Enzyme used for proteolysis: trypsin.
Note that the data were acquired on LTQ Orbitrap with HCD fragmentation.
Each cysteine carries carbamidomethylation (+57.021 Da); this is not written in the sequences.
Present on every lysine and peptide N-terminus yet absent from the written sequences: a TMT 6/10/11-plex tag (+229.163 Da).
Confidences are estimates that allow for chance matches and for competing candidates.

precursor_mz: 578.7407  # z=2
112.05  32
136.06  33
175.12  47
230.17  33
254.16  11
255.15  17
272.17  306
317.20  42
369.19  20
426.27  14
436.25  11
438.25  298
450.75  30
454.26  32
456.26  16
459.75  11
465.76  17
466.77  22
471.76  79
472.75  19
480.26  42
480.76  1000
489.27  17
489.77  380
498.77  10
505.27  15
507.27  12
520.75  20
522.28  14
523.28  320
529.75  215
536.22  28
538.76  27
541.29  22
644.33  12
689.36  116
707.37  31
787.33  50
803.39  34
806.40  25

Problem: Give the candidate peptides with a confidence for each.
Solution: SHS(+79.97)PS(+79.97)PR
Confidence: firm
Next best: none found

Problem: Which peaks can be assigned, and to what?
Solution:
175.12 y1
272.17 y2
536.22 y4
317.20 b1
454.26 b2
254.16 y2-H2O
255.15 y2-NH3
438.25 y4-H3PO4
436.25 b2-H2O
523.28 b3-H3PO4
787.33 b5-H3PO4
426.27 a2
529.75 parent-H3PO4 2+
230.17 cleaved tag

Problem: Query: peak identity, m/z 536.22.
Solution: m/z 536.22, ion y4, the last 4 residues (PSPR), charge 1+.

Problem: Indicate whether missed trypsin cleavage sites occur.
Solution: No site was missed.

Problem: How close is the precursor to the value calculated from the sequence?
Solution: Referenced to the computed m/z of 578.7412, the error is -0.8 ppm.

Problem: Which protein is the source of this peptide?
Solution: Zinc finger protein 638 (ZNF638, Q14966), residues 488 to 494.